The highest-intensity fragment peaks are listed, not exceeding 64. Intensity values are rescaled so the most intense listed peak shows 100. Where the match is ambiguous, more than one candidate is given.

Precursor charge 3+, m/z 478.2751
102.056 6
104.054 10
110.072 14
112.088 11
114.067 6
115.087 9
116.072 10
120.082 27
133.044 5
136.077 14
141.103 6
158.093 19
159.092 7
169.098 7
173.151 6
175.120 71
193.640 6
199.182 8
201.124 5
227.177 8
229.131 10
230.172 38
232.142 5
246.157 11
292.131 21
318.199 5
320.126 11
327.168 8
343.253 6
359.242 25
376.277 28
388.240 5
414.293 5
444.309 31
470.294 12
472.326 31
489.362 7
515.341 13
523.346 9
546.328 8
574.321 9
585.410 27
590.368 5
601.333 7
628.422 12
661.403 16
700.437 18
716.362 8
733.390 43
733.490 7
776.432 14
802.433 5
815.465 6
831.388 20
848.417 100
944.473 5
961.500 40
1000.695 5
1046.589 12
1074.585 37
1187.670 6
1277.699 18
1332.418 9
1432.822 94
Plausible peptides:
1) [+229.1629]-RTMDDLLLAR [very strong, 99%]
Chemical formula: C58[13C]4H110N17[15N]O18S | Error: -2.5 ppm | Cleavages seen: 8 of 9 | Protein: Conserved hypothetical membrane protein (H16_B0060, Q0K558) | Protein's organism: Cupriavidus necator | Observed mass: 1431.803 Da | Residues whose order the peaks leave open: T2-M3
Labelled peaks:
mz,ion
848.417,b5
1432.822,parent
175.120,y1
733.390,b4
961.500,b6
230.172,tag ion
1074.585,b7
472.326,y4
585.410,y5
359.242,y3
831.388,b5-NH3
158.093,y1-NH3
700.437,y6
1046.589,a7
470.294,b2-NH3
112.088,imm. R-NH3
246.157,y2
229.131,y2-NH3
104.054,imm. M
716.362,b4-NH3
227.177,internal-LL
199.182,internal-LL-CO
601.333,b3-NH3
1187.670,b8
815.465,y7
193.640,b1^2+
944.473,b6-NH3
590.368,a3

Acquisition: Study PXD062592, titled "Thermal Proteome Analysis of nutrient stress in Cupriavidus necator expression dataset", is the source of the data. The sample under study is from Cupriavidus necator H16. Cleaved with trypsin. Instrument = Q Exactive. The peak lists were processed by MaxQuant, which moves fragments of known charge to their 1+ m/z.